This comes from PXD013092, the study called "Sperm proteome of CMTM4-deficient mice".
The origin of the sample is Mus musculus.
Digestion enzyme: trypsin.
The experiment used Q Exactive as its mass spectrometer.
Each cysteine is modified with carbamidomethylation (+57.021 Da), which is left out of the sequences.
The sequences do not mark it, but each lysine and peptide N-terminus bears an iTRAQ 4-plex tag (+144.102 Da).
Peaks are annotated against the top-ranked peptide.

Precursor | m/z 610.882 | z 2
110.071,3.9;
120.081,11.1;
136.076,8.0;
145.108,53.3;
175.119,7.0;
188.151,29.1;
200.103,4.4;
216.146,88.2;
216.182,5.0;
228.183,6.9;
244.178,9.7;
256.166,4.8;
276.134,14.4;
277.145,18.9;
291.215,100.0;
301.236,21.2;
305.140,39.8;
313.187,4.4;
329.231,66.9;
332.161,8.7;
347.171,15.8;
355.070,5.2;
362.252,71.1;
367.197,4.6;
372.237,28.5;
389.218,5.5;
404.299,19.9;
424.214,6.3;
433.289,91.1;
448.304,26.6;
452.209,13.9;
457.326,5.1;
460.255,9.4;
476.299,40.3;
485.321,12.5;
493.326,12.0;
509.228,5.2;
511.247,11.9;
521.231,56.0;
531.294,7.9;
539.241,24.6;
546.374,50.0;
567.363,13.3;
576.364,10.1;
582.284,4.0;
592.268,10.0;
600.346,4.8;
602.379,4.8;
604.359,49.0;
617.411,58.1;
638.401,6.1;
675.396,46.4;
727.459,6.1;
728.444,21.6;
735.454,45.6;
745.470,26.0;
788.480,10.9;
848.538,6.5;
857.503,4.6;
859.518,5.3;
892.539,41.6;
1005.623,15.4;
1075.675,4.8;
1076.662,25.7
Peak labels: 291.215 y1 | 433.289 y3 | 216.146 b1 | 362.252 y2 | 329.231 b2 | 617.411 y5 | 145.108 intact tag | 546.374 y4 | 604.359 b4 | 675.396 b5 | 892.539 y7 | 476.299 b3 | 188.151 a1 | 448.304 a3 | 745.470 y6 | 728.444 y6-NH3 | 301.236 a2 | 347.171 int(FQA) | 1005.623 y8 | 276.134 int(FQ) | 120.081 F immonium | 788.480 b6 | 576.364 a4 | 460.255 int(IFQA) | 389.218 int(IFQ) | 859.518 b7 | 256.166 int(AIA) | 200.103 int(QA) | 313.187 int(QAI)
Assignment: AIFQAIAAK
Certainty: 99%
PTMs: only the fixed ones | Calculated mass: 1219.7532 Da | Explained intensity: 68% | Bond coverage: 8 of 8 | Protein's organism: Mus musculus | Measured neutral mass: 1219.749 Da